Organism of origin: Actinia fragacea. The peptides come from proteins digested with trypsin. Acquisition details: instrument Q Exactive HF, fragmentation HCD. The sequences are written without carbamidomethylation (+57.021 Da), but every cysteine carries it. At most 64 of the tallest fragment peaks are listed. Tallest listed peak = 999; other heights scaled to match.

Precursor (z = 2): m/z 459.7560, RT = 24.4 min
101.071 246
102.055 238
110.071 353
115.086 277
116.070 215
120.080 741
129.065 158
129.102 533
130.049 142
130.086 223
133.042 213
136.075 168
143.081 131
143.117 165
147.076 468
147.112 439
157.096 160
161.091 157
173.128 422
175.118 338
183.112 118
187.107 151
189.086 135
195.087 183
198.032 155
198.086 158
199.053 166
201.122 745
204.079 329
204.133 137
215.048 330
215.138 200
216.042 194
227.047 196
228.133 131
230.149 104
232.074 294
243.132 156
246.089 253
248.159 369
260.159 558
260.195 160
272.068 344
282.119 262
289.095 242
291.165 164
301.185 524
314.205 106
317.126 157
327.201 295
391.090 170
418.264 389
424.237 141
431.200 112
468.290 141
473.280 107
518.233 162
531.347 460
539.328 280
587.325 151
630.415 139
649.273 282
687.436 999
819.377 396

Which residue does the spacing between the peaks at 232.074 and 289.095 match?
The observed gap, 57.021, agrees with the residue mass of glycine (G), 57.021.

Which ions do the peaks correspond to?
mz,ion
129.102,y1-H2O
130.086,y1-NH3
133.042,imm(C(cam))
147.112,y1
201.122,y4-NH3(2+)
204.079,a2
230.149,y2-H2O
232.074,b2
248.159,y2
289.095,b3
317.126,int CGV
327.201,int GVIG
418.264,y4
424.237,y8(2+)
531.347,y5
630.415,y6
687.436,y7

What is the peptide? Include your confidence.
ACGVIGITK, confident, 99%

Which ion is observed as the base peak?
The identity of the m/z 687.436 peak is y7: the last 7 residues (GVIGITK), charge 1+.